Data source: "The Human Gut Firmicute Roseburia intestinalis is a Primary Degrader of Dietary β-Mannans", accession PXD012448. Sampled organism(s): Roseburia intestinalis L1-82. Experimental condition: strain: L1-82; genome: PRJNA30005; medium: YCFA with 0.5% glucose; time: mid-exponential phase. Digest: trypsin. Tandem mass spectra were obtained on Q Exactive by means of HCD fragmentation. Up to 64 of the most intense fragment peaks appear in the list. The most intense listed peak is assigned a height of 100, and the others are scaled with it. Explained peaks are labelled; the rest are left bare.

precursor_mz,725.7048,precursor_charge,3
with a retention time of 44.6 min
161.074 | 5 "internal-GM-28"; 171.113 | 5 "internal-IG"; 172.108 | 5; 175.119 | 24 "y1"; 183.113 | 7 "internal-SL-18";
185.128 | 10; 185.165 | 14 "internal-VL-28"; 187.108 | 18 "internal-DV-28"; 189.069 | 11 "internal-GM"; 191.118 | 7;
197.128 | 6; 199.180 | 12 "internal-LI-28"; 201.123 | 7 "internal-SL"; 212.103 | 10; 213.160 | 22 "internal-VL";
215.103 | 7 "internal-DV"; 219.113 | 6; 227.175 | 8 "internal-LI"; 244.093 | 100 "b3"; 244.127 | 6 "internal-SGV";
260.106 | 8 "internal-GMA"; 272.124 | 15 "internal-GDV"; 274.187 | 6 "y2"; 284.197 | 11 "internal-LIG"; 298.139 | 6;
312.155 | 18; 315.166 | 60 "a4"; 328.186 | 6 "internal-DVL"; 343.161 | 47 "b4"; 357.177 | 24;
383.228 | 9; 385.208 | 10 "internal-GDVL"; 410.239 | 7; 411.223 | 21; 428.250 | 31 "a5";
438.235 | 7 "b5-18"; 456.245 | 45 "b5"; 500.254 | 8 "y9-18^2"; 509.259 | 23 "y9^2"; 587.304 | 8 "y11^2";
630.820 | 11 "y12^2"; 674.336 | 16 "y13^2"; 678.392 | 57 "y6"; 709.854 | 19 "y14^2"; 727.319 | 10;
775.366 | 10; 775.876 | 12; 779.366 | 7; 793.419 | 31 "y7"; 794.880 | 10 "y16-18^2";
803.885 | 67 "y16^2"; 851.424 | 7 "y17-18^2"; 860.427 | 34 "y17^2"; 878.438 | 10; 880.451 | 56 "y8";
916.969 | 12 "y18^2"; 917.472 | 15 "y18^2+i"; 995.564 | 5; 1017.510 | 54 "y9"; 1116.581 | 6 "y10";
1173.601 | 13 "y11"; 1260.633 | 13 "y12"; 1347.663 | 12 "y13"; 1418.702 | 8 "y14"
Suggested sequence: AGDVLIGMASSGVHSN[Deamidated]GFSLVR
Confidence: 0.99
Mods: deamidation on N16; Theoretical neutral mass: 2174.0790 Da; Error: +6.2 ppm; Intensity explained: 84%; Residues whose order the peaks leave open: A1-D3, G7-M8, G17-L20